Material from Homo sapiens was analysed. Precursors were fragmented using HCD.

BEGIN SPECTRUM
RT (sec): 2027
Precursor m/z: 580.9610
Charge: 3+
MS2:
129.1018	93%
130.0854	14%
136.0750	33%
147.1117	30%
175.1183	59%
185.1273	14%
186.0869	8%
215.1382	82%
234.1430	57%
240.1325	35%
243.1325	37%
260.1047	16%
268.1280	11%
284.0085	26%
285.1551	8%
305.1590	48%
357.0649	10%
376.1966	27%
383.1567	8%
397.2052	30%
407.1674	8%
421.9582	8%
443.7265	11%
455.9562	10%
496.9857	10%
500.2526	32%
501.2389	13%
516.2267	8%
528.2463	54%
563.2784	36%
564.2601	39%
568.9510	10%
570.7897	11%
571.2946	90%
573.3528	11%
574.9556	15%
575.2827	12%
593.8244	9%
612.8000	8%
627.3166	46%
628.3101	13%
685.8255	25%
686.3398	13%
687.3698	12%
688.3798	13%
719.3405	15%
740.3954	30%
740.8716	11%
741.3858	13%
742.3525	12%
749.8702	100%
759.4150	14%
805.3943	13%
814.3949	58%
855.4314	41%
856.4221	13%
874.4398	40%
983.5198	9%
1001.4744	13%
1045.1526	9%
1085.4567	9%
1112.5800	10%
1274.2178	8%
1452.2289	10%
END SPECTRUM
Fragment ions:
147.1117 → y_1 +K
234.1430 → y_2 +S
397.2052 → y_3 +Y
528.2463 → y_4 +M
627.3166 → y_5 +V
740.3954 → y_6 +L
855.4314 → y_7 +D
983.5198 → y_8 +K
685.8255 → y_11 2+ +EEE
749.8702 → y_12 2+ +K
500.2526 → y_12 3+
814.3949 → y_13 2+ +E
243.1325 → b_2 +LE
443.7265 → b_7 2+
1001.4744 → b_8 +D
501.2389 → b_8 2+
129.1018 → y_1-H2O
130.0854 → y_1-NH3
305.1590 → y_5-H2O 2+
612.8000 → y_10-NH3 2+
740.8716 → y_12-H2O 2+
805.3943 → y_13-H2O 2+
215.1382 → a_2
574.9556 → prec-H2O 3+
575.2827 → prec-NH3 3+
516.2267 → int EKEE
136.0750 → imm. Y
Candidate: LEKEEEKDLVMYSK
Chance of being right: 99%
Formula: C76H125N17O27S | Share of listed intensity explained: 58% | Bonds covered: 11 of 13 | Protein match: M-phase inducer phosphatase 2 (CDC25B, P30305) | Residues: 301-314 | Residues the ladder does not order: none